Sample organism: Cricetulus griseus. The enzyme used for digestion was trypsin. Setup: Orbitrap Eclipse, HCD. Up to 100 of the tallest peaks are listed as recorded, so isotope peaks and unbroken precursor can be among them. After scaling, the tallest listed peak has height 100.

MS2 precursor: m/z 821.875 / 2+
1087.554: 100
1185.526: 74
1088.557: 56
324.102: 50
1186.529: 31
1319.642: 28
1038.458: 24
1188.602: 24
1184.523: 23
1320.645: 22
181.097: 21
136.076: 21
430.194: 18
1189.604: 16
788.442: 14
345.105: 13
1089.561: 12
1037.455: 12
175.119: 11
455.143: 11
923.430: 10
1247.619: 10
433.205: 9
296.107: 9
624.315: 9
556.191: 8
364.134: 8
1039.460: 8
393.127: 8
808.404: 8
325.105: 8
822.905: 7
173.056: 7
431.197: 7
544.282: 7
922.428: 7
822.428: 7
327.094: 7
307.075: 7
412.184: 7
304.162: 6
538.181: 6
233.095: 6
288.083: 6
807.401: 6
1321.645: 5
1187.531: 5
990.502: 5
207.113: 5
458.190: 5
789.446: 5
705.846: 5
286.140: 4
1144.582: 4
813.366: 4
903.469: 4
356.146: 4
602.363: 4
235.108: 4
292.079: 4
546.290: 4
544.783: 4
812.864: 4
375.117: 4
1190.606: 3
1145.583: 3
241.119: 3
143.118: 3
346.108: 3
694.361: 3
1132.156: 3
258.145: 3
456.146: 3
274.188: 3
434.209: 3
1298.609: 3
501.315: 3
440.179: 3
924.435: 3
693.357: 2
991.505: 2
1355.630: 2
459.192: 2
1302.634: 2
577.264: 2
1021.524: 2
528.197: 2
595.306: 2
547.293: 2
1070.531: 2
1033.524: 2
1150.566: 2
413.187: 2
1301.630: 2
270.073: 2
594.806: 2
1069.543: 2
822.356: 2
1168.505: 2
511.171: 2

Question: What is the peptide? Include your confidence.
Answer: YC[+57.0215]MTPSDWTNLVR (confidence 99%)

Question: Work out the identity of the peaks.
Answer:
- y(1), 175.12
- y(2), 274.19
- y(4), 501.32
- y(5), 602.36
- y(6), 788.44
- y(7), 903.47
- y(8), 990.50
- y(9), 1087.55
- y(9)^2, 544.28
- y(10), 1188.60
- y(10)^2, 594.81
- y(11), 1319.64
- b(2), 324.10
- b(3), 455.14
- b(4), 556.19
- y(9)-H2O, 1069.54
- y(9)-NH3, 1070.53
- y(11)-H2O, 1301.63
- b(4)-H2O, 538.18
- a(2), 296.11
- a(4), 528.20
- parent-H2O^2, 812.86
- parent-NH3^2, 813.37
- MT internal, 233.10
- TPS internal, 286.14
- C[+57.0215]M internal, 292.08
- C[+57.0215]MT-H2O internal, 375.12
- C[+57.0215]MT internal, 393.13
- imm. Y, 136.08
- b(2) iso1, 325.11
- b(3) iso1, 456.15
- y(9)^2 iso1, 544.78
- y(10)^2 iso1, 595.31
- y(6) iso1, 789.45
- y(8) iso1, 991.51
- y(9) iso1, 1088.56
- y(9) iso2, 1089.56
- y(10) iso1, 1189.60
- y(10) iso2, 1190.61
- y(11)-H2O iso1, 1302.63
- y(11) iso1, 1320.65
- y(11) iso2, 1321.65
Likely interfering peptide: GDDGIFDDNFIEER (2+, m/z 821.36): b(2) 173.06, b(3) 288.08, y(2) 304.16, b(4) 345.11, y(3) 433.21, b(5) 458.19, y(4) 546.29, y(5) 693.36, y(6) 807.40, y(7) 922.43, y(8) 1037.46, y(9) 1184.52